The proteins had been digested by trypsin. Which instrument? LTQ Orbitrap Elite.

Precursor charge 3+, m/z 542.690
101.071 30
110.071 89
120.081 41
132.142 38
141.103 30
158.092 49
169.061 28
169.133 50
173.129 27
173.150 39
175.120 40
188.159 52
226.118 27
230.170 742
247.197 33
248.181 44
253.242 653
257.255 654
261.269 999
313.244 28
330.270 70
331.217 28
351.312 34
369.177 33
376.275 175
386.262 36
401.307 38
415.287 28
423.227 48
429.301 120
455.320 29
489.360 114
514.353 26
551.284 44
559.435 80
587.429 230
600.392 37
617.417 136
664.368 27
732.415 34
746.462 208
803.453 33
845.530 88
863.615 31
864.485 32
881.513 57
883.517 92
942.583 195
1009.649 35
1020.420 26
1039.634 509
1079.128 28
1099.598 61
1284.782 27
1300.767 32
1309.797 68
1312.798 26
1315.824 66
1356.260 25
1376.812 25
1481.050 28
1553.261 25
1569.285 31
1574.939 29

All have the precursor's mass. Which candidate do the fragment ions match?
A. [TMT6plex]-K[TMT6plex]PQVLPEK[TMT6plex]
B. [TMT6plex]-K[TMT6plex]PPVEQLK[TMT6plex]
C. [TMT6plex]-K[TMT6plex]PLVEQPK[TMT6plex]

(B)

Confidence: 0.99
Peak assignments: imm Q 101.07; whole tag 230.17; y1 376.28; internal PPVE 423.23; y2 489.36; internal PPVEQ 551.28; a1 559.44; b1 587.43; y3-NH3 600.39; y3 617.42; internal PPVEQL 664.37; y4 746.46; y5 845.53; y6 942.58; b5 1009.65; y7 1039.63